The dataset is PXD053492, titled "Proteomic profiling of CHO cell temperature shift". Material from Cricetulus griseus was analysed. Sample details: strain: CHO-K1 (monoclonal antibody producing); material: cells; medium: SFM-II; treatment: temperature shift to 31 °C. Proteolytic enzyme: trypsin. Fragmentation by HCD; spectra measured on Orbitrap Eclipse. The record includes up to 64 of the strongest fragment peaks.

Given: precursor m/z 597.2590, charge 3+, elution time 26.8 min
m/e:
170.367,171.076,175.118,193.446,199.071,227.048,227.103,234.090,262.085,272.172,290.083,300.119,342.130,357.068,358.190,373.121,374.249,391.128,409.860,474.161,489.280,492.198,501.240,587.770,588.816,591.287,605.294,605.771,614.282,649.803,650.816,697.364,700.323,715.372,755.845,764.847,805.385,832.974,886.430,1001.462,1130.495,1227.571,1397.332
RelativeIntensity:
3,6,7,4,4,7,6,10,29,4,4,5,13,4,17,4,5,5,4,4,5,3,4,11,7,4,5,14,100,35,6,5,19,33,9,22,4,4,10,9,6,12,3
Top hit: TC[+57.0215]ETAPEDGNPEDKAR (0.99)
Calculated monoisotopic mass: 1788.7585 Da; Precursor mass error: -1.8 ppm; Matched intensity: 81%; Bond coverage: 11 of 15; Observed mass: 1788.755 Da; Stretches of unproven order: T1-C2, G9-N10, P11-E12, K14-A15
Fragment matches: y(11)(2+) = 614.28, y(12)(2+) = 649.80, y(6) = 715.37, b(2) = 262.09, y(14)(2+) = 764.85, y(13)(2+) = 700.32, y(6)(2+) = 358.19, y(11)-NH3(2+) = 605.77, int(PED) = 342.13, y(11) = 1227.57, y(8) = 886.43, a(2) = 234.09, y(14)-H2O(2+) = 755.85, y(9) = 1001.46, y(1) = 175.12, y(10) = 1130.50, int(PE) = 227.10, y(3) = 374.25, b(3) = 391.13, y(6)-H2O = 697.36, y(4) = 489.28, b(4)-H2O = 474.16, b(3)-H2O = 373.12, y(9)(2+) = 501.24, int(C[+57.0215]E) = 290.08